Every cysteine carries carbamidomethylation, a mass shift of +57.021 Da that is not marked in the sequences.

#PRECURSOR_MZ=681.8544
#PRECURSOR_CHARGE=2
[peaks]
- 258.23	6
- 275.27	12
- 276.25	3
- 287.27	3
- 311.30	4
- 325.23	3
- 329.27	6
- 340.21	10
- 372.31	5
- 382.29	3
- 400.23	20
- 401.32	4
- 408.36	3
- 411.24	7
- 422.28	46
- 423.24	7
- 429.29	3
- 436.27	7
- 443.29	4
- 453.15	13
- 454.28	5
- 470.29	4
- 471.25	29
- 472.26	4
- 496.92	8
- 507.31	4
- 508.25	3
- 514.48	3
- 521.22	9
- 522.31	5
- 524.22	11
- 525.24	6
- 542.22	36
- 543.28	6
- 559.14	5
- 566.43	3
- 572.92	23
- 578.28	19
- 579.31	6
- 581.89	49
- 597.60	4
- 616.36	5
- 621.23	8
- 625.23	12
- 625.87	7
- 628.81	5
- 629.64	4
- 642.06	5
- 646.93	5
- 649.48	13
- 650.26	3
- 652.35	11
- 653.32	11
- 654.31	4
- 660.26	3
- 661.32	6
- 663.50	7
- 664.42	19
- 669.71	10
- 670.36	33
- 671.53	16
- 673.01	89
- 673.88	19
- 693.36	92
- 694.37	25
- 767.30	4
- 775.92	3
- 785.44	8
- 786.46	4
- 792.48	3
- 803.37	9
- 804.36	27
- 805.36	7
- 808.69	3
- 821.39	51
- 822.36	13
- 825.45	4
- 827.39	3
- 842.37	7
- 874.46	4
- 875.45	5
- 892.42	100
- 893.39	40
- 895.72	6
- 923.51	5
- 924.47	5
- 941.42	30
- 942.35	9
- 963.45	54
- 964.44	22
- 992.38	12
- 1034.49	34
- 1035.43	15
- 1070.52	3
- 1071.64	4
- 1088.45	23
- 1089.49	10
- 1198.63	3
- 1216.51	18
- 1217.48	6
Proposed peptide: LSQAAAQDGVFQK, probability 0.99
Formula: C59H95N17O20 | Explained intensity: 79% | Bonds covered: 12 of 12 | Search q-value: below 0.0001
Matched peaks: [(275.27, "y(2)"), (422.28, "y(3)"), (521.22, "y(4)"), (578.28, "y(5)"), (693.36, "y(6)"), (821.39, "y(7)"), (892.42, "y(8)"), (963.45, "y(9)"), (1034.49, "y(10)"), (581.89, "y(11)^2"), (625.23, "y(12)^2"), (329.27, "b(3)"), (400.23, "b(4)"), (471.25, "b(5)"), (542.22, "b(6)"), (670.36, "b(7)"), (785.44, "b(8)"), (842.37, "b(9)"), (941.42, "b(10)"), (1088.45, "b(11)"), (1216.51, "b(12)"), (803.37, "y(7)-H2O"), (804.36, "y(7)-NH3"), (874.46, "y(8)-H2O"), (875.45, "y(8)-NH3"), (572.92, "y(11)-H2O^2"), (453.15, "b(5)-H2O"), (524.22, "b(6)-H2O"), (652.35, "b(7)-H2O"), (767.30, "b(8)-H2O"), (923.51, "b(10)-H2O"), (1070.52, "b(11)-H2O"), (1198.63, "b(12)-H2O"), (443.29, "a(5)"), (673.01, "p-H2O^2"), (401.32, "b(4)+i"), (423.24, "y(3)+i"), (472.26, "b(5)+i"), (543.28, "b(6)+i"), (579.31, "y(5)+i"), (671.53, "b(7)+i"), (694.37, "y(6)+i"), (786.46, "b(8)+i"), (805.36, "y(7)-NH3+i"), (822.36, "y(7)+i"), (893.39, "y(8)+i"), (942.35, "b(10)+i"), (964.44, "y(9)+i"), (1035.43, "y(10)+i"), (1089.49, "b(11)+i"), (1217.48, "b(12)+i")]

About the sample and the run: Source species: Magallana gigas. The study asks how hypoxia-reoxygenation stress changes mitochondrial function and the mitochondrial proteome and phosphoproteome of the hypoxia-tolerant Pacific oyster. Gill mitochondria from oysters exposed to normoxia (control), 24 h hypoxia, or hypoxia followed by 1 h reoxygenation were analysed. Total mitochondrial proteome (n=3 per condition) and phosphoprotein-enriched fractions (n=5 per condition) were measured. Sample conditions: material: gill mitochondria; extract: phosphoprotein-enriched mitochondrial proteins. Proteolysis was carried out with trypsin. The fragment scans are low resolution (about ±0.5 m/z).